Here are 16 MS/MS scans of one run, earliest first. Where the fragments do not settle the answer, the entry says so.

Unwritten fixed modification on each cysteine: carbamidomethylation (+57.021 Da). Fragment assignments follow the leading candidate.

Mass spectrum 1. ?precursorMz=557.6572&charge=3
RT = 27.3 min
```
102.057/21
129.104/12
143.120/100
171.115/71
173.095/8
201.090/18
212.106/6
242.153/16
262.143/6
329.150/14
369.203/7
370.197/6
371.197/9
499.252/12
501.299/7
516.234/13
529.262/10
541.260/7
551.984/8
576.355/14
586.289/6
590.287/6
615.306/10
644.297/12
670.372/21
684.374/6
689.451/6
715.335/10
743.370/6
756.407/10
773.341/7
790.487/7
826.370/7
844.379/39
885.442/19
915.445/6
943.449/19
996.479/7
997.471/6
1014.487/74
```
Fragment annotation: {"y(5)": 576.36, "y(7)": 790.49, "y(9)(2+)": 501.30, "b(6)": 670.37}
Candidate: RQAVTNPNTISSVKR - 0.60
Measured neutral mass: 1669.950 Da

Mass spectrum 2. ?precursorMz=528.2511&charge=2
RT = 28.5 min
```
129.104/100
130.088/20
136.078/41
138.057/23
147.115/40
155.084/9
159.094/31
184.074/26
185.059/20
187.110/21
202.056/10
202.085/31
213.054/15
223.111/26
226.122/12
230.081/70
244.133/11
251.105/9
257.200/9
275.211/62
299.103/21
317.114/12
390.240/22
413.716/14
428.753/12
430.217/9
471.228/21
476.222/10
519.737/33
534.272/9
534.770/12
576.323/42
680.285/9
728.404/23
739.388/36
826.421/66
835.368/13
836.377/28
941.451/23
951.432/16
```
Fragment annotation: {"y(1)": 147.12, "y(2)": 275.21, "y(3)": 390.24, "y(4)": 576.32, "y(5)": 739.39, "y(6)": 826.42, "y(6)(2+)": 413.72, "y(7)": 941.45, "y(7)(2+)": 471.23, "b(2)": 230.08, "b(3)": 317.11, "y(1)-18": 129.10, "y(1)-17": 130.09, "y(2)-18": 257.20, "b(2)-17": 213.05, "b(3)-18": 299.10, "a(2)": 202.09, "precursor-17(2+)": 519.74, "internal SY-28": 223.11, "internal DK": 244.13, "internal SY": 251.11, "internal WDK": 430.22, "immonium Y": 136.08, "immonium W": 159.09}
Candidate: NDSYWDKK - 0.99
PTMs: none; Explained intensity: 75%; Backbone bonds with an ion: 7 of 7; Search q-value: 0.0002; Organism: Carnobacterium maltaromaticum; Measured neutral mass: 1054.488 Da; Residues whose order the peaks leave open: none

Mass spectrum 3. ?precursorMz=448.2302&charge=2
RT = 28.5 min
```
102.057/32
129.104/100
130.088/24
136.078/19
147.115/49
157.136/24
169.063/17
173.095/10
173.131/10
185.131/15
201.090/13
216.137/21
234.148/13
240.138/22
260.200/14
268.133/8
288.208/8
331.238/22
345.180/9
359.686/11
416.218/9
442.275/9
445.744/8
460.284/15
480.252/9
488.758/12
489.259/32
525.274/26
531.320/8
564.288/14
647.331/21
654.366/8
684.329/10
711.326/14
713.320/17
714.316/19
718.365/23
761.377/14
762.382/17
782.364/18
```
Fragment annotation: {"y(2)": 288.21, "y(4)": 564.29, "y(5)": 711.33, "y(6)": 782.36, "b(2)": 185.13, "y(5)-64": 647.33, "y(6)-64": 718.37, "a(2)": 157.14, "immonium E": 102.06}
Candidate: IAM[+15.9949]EM[+15.9949]LR - 0.90
PTMs: oxidation on M3 and oxidation on M5; Explained intensity: 23%; Backbone bonds with an ion: 4 of 6; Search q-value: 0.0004; Organism: Carnobacterium maltaromaticum; Measured neutral mass: 894.446 Da; Residues whose order the peaks leave open: E4-M5, L6-R7

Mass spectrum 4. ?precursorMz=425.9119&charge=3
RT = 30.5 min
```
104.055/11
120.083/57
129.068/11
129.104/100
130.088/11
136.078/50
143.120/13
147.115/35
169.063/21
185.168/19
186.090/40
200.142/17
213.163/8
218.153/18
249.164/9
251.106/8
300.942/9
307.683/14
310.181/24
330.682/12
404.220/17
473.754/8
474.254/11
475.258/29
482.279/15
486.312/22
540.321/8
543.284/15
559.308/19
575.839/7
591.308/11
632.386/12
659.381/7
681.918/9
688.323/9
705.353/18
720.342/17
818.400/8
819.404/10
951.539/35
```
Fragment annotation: {"y(4)": 486.31, "y(5)(2+)": 307.68, "a(2)": 249.16, "immonium Y": 136.08}
Candidate: YLKEQQPTIR - 0.60; else PRGVTSFDVVAK - 0.05
Measured neutral mass: 1274.714 Da

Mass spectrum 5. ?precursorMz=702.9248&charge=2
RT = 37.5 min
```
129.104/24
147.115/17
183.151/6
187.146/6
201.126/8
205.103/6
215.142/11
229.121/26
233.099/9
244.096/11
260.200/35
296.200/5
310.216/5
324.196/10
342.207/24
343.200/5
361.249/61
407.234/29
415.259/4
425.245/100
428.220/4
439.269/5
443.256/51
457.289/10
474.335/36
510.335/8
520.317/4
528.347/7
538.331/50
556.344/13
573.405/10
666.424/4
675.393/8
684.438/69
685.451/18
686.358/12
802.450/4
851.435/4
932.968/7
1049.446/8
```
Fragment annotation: {"y(1)": 147.12, "y(8)": 802.45, "y(2)-17": 201.13, "y(7)-17": 686.36, "b(3)-17": 310.22, "b(6)-18": 684.44}
Candidate: KVVYLVQATNAAK - 0.60
Measured neutral mass: 1403.835 Da

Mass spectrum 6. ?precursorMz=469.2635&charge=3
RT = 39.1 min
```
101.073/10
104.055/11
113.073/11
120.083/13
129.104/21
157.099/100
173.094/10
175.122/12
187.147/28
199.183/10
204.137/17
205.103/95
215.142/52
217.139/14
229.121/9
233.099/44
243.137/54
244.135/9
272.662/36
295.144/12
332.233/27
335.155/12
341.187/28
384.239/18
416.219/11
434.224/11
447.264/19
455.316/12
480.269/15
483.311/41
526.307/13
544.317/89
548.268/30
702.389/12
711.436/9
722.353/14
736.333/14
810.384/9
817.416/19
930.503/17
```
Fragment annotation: {"y(1)": 175.12, "y(7)": 810.38, "b(4)": 384.24, "b(5)": 483.31, "immonium F": 120.08}
Candidate: RGAVVIDNTSAFR - 0.90
PTMs: none; Explained intensity: 9%; Backbone bonds with an ion: 4 of 12; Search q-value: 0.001; Organism: Carnobacterium maltaromaticum; Measured neutral mass: 1404.769 Da; Residues whose order the peaks leave open: R1-V4, D7-F12

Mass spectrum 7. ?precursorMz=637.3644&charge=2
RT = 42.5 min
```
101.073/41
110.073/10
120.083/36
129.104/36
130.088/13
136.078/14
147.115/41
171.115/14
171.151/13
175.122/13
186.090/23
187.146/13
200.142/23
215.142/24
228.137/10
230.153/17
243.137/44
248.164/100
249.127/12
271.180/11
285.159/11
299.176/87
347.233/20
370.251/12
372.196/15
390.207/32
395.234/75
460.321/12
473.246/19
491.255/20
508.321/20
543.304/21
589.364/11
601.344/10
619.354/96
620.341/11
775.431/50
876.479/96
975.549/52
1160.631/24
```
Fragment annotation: {"y(1)": 147.12, "y(3)": 347.23, "y(4)": 460.32, "y(5)": 589.36, "y(7)": 775.43, "y(8)": 876.48, "y(9)": 975.55, "y(11)": 1160.63, "b(2)": 171.12, "b(3)": 299.18, "y(1)-18": 129.10, "y(1)-17": 130.09, "y(10)-18(2+)": 543.30, "a(3)": 271.18, "internal GQV": 285.16, "immonium Q": 101.07}
Candidate: IGQVTGEEISIK - 0.99
PTMs: none; Explained intensity: 45%; Backbone bonds with an ion: 9 of 11; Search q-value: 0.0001; Measured neutral mass: 1272.714 Da; Residues whose order the peaks leave open: G6-E7, S10-I11

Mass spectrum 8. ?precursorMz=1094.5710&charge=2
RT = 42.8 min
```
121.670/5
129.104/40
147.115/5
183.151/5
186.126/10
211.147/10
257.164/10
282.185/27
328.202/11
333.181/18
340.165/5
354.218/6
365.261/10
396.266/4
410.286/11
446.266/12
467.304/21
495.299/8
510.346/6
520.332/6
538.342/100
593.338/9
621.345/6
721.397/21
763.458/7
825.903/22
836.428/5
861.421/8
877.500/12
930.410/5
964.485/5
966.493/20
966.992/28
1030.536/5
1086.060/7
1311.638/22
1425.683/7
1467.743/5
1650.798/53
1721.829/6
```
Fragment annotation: {"y(1)": 147.12, "y(3)": 333.18, "y(4)": 446.27, "y(5)": 593.34, "y(7)": 721.40, "y(8)": 836.43, "y(9)": 964.49, "y(12)": 1311.64, "y(13)": 1425.68, "y(16)": 1650.80, "y(16)(2+)": 825.90, "y(17)": 1721.83, "y(17)(2+)": 861.42, "y(19)(2+)": 966.49, "y(20)(2+)": 1030.54, "b(3)": 257.16, "b(4)": 354.22, "b(5)": 467.30, "b(6)": 538.34, "b(9)": 763.46, "b(10)": 877.50, "b(15)": 1467.74, "y(1)-18": 129.10, "b(6)-18": 520.33, "a(6)": 510.35, "precursor-17(2+)": 1086.06, "internal PL-28": 183.15, "internal GK": 186.13, "internal PL": 211.15, "internal PLA": 282.19, "internal PGAN": 340.17, "internal GKPL": 396.27, "y(19)(2+)+i": 966.99}
Candidate: AGKPLAPGANPSYQDGAFLGEK - 0.99
PTMs: none; Explained intensity: 90%; Backbone bonds with an ion: 14 of 21; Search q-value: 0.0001; Measured neutral mass: 2187.127 Da; Residues whose order the peaks leave open: A1-G2, P7-A9, P11-Y13, G16-A17, G20-E21

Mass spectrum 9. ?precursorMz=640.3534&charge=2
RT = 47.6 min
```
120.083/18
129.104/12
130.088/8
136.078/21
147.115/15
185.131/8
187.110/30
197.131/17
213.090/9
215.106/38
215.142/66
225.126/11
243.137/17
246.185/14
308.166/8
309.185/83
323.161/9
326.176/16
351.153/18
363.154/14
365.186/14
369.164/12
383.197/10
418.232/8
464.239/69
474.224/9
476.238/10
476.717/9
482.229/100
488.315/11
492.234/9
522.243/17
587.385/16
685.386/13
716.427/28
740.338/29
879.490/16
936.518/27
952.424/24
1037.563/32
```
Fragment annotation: {"y(1)": 147.12, "y(2)": 246.19, "y(4)": 488.32, "y(5)": 587.39, "y(6)": 716.43, "y(7)": 879.49, "y(8)": 936.52, "y(9)": 1037.56, "b(2)": 243.14, "y(1)-18": 129.10, "y(1)-17": 130.09, "b(2)-18": 225.13, "b(3)-18": 326.18, "b(4)-18": 383.20, "a(2)": 215.14, "immonium Y": 136.08}
Candidate: ELTGYEVEIVK - 0.99
PTMs: none; Explained intensity: 36%; Backbone bonds with an ion: 8 of 10; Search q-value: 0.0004; Organism: Carnobacterium maltaromaticum; Measured neutral mass: 1278.692 Da; Residues whose order the peaks leave open: E1-L2, E8-I9

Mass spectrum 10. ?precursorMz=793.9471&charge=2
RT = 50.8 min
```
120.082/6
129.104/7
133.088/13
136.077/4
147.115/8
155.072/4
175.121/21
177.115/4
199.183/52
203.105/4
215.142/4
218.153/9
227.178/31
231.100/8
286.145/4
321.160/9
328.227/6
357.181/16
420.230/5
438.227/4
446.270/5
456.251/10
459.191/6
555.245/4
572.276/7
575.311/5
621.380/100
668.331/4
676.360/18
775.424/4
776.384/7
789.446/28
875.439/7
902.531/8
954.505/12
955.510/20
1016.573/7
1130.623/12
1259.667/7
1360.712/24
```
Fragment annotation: {"y(1)": 147.12, "y(2)": 218.15, "y(4)": 446.27, "y(5)": 575.31, "y(6)": 676.36, "y(7)": 789.45, "y(8)": 902.53, "y(9)": 1016.57, "y(10)": 1130.62, "y(11)": 1259.67, "y(12)": 1360.71, "b(2)": 227.18, "b(3)": 328.23, "y(1)-18": 129.10, "b(6)-17": 668.33, "a(2)": 199.18, "internal TE-28": 203.11, "internal IT": 215.14, "internal TE": 231.10, "internal TENN": 459.19}
Candidate: IITENNIITEDIAK - 0.99
PTMs: none; Explained intensity: 49%; Backbone bonds with an ion: 11 of 13; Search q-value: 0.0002; Organism: Carnobacterium maltaromaticum; Measured neutral mass: 1585.880 Da; Residues whose order the peaks leave open: D11-I12

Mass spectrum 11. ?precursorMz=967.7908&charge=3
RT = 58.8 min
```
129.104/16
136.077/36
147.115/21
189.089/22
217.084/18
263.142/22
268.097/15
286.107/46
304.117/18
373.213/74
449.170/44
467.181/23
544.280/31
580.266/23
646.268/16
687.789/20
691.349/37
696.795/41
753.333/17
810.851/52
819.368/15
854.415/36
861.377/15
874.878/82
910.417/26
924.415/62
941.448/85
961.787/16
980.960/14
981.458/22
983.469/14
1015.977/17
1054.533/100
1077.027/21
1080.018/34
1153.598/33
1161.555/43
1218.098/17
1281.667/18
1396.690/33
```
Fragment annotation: {"y(1)": 147.12, "y(3)": 373.21, "y(5)": 544.28, "y(6)": 691.35, "y(7)": 854.42, "y(8)": 941.45, "y(9)": 1054.53, "y(10)": 1153.60, "y(11)": 1281.67, "y(12)": 1396.69, "y(19)(2+)": 1080.02, "y(20)(2+)": 1161.56, "y(21)(2+)": 1218.10, "b(2)": 217.08, "b(3)": 304.12, "b(4)": 467.18, "b(5)": 580.27, "b(11)(2+)": 646.27, "b(12)(2+)": 696.80, "b(13)(2+)": 753.33, "b(14)(2+)": 810.85, "b(15)(2+)": 874.88, "b(16)(2+)": 924.42, "b(17)(2+)": 980.96, "y(1)-18": 129.10, "b(3)-18": 286.11, "b(4)-18": 449.17, "b(12)-18(2+)": 687.79, "a(2)": 189.09, "precursor-18(3+)": 961.79, "immonium Y": 136.08, "b(17)(2+)+i": 981.46}
Candidate: DTSYLYGHGCHTIDQVLSYFGNPEK - 0.99
PTMs: only the fixed ones; Explained intensity: 89%; Backbone bonds with an ion: 17 of 24; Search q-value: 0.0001; Organism: Carnobacterium maltaromaticum; Measured neutral mass: 2900.351 Da; Residues whose order the peaks leave open: D1-T2, G7-H11, G21-N22, P23-E24

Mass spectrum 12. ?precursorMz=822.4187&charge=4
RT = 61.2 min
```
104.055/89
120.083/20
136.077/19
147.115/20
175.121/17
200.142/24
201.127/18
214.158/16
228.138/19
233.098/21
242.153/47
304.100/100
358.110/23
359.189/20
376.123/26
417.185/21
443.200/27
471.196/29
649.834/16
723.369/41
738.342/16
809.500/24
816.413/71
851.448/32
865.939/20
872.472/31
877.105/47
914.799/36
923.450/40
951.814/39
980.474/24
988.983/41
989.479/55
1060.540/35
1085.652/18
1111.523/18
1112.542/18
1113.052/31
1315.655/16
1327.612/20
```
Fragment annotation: {"y(1)": 147.12, "y(7)": 809.50, "y(9)": 1085.65, "y(22)(3+)": 877.11, "y(23)(3+)": 914.80, "b(3)": 304.10, "b(4)": 417.19, "immonium M": 104.06, "immonium F": 120.08, "immonium Y": 136.08}
Candidate: DGMLQITSDQMHDLPENEFYLHEIIGLK - 0.90
PTMs: none; Explained intensity: 32%; Backbone bonds with an ion: 7 of 27; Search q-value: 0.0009; Organism: Carnobacterium maltaromaticum; Measured neutral mass: 3285.646 Da; Residues whose order the peaks leave open: D1-M3, T7-F19, Y20-L21, H22-L27

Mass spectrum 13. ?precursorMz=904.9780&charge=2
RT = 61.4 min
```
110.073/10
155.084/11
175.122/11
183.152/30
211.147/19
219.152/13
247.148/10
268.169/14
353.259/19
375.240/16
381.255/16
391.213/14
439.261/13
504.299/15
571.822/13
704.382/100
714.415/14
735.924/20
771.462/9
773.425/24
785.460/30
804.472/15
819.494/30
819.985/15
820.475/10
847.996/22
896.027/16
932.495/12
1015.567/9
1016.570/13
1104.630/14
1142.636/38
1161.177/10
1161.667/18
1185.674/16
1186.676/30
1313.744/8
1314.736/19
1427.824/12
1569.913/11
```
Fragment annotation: {"y(7)": 804.47, "b(2)": 247.15, "y(10)-18": 1142.64, "y(10)-18(2+)": 571.82, "a(2)": 219.15}
Candidate: FVESWENLPLFATQK - 0.60
Measured neutral mass: 1807.941 Da

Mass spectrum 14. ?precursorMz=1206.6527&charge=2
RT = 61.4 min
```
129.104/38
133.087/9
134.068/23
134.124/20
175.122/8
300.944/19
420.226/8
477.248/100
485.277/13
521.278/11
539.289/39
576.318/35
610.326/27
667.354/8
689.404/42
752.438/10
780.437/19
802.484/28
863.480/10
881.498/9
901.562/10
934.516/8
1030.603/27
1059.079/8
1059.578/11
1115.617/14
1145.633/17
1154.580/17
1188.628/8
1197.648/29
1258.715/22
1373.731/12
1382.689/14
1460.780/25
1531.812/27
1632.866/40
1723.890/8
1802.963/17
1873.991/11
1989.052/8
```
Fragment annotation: {"y(1)": 175.12, "y(4)": 420.23, "y(5)": 477.25, "y(6)": 576.32, "y(7)": 689.40, "y(8)": 802.48, "y(9)": 901.56, "y(10)": 1030.60, "y(11)": 1145.63, "y(12)": 1258.72, "y(13)": 1373.73, "y(14)": 1460.78, "y(15)": 1531.81, "y(16)": 1632.87, "y(18)": 1802.96, "y(19)": 1873.99, "y(20)": 1989.05, "y(21)(2+)": 1059.08, "y(22)(2+)": 1115.62, "b(5)": 539.29, "b(6)": 610.33, "b(7)": 667.35, "b(8)": 780.44, "b(9)": 881.50, "b(12)": 1154.58, "b(14)": 1382.69, "b(17)": 1723.89, "b(5)-18": 521.28, "b(9)-18": 863.48, "b(10)-18": 934.52, "a(8)": 752.44, "precursor-18(2+)": 1197.65, "y(21)(2+)+i": 1059.58}
Candidate: [-17.0265]-QALKDAGLTASDIDEVILVGGSTR - 0.99
PTMs: cyclisation to pyroglutamate on the N-terminus; Explained intensity: 84%; Backbone bonds with an ion: 20 of 23; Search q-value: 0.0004; Organism: Carnobacterium maltaromaticum; Measured neutral mass: 2411.291 Da; Residues whose order the peaks leave open: Q1-A2, G21-T23

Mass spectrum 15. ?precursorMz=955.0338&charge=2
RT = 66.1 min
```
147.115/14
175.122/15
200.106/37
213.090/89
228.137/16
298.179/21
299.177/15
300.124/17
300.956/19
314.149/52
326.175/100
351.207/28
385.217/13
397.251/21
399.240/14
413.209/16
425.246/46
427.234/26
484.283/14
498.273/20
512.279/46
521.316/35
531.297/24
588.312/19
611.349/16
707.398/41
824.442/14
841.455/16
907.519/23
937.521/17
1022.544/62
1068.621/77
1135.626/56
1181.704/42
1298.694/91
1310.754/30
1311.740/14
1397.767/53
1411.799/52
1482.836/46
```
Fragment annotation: {"y(1)": 175.12, "y(4)": 531.30, "y(9)": 1068.62, "y(10)": 1181.70, "y(11)": 1310.75, "y(12)": 1411.80, "y(13)": 1482.84, "b(2)": 200.11, "b(3)": 314.15, "b(4)": 427.23, "b(5)": 498.27, "b(8)": 841.46, "y(3)-18": 399.24, "y(8)-18": 937.52, "internal NLA": 299.18, "internal PVID": 425.25}
Candidate: AQNLATELLPVIDNLER - 0.99
PTMs: none; Explained intensity: 39%; Backbone bonds with an ion: 9 of 16; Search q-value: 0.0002; Organism: Carnobacterium maltaromaticum; Measured neutral mass: 1908.053 Da; Residues whose order the peaks leave open: A1-Q2, L9-D13, N14-E16
Further peaks fit a co-eluting peptide: VSPDIVYIDTVWGIGFK [z=2] - y(1) 147.12, y(3) 351.21, b(5) 512.28, y(5) 521.32, b(6) 611.35, y(6) 707.40, y(8) 907.52, y(9) 1022.54, y(10) 1135.63, y(11) 1298.69, y(12) 1397.77

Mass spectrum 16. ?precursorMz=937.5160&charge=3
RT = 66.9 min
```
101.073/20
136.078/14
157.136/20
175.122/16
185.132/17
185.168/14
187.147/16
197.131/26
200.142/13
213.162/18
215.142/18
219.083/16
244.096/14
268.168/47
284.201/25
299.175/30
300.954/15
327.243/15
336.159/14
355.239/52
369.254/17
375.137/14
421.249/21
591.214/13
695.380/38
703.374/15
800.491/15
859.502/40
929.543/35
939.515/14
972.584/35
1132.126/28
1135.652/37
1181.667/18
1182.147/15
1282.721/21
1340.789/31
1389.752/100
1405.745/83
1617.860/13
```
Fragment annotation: {"y(1)": 175.12, "y(11)": 1389.75, "y(11)(2+)": 695.38, "y(13)": 1617.86, "y(15)(2+)": 939.52, "y(19)(2+)": 1132.13, "b(2)": 215.14, "y(3)-17(2+)": 200.14, "b(2)-18": 197.13, "b(3)-18": 268.17, "a(2)": 187.15, "internal TAY": 336.16, "immonium Q": 101.07, "immonium Y": 136.08}
Candidate: LTAYVGSIQFIEVPFTEIQEEIKR - 0.60
Measured neutral mass: 2809.526 Da

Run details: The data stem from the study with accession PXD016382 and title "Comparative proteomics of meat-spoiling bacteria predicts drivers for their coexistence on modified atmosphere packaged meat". The sample: material: bacterial cells; medium: meat simulation medium; time: exponential growth phase. Peptides were produced with trypsin as the protease. Instrument = Q Exactive HF-X; fragmentation = HCD.